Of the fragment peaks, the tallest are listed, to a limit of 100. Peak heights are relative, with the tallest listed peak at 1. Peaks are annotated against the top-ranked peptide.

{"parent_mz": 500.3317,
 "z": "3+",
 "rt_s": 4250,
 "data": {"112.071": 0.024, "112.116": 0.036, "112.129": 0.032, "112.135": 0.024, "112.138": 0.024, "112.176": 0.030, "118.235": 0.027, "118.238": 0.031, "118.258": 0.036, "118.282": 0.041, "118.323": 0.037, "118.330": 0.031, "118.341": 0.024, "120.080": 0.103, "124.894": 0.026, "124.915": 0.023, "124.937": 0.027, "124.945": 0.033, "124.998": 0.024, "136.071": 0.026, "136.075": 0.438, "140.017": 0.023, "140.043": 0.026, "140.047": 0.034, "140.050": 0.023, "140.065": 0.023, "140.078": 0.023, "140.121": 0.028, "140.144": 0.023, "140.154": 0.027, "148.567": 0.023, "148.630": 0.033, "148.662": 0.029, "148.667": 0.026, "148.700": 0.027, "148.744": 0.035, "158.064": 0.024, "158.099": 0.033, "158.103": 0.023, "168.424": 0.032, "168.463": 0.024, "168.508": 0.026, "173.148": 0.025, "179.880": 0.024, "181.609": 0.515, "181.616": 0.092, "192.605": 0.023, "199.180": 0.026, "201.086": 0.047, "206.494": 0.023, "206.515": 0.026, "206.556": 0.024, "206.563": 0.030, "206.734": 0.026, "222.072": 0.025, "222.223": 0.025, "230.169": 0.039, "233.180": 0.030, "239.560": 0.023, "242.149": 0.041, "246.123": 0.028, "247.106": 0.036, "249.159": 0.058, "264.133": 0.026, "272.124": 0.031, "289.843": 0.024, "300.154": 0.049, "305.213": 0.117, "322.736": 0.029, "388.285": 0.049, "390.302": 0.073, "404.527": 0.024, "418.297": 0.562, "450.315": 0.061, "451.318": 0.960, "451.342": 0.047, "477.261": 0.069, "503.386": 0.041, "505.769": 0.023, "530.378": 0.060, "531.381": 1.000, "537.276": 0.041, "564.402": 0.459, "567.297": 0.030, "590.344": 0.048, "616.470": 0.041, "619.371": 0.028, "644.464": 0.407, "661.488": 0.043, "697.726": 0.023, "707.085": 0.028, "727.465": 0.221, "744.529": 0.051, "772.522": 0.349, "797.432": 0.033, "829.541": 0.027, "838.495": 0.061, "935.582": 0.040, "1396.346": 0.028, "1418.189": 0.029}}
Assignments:
ion	m/z
y1	451.318
y2	564.402
y3	727.465
b1	418.297
b2	531.381
b3	644.464
b4	772.522
b5	935.582
y4-NH3	838.495
a1	390.302
a2	503.386
a3	616.470
a4	744.529
int. LQ	242.149
Y immonium	136.075
whole tag	305.213
Peptide call: (tmtpro)-ILLQYLK(tmtpro) (65%); alternatively (tmtpro)-LLLQYLK(tmtpro) (30%)
The I/L forms fit the peaks equally well.
Neutral mass: 1497.973 Da

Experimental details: Sample origin: Homo sapiens. Recorded for this sample: material: Merkel cell carcinoma cells. The peptides result from digestion with trypsin. Data were collected with HCD fragmentation on Orbitrap Eclipse.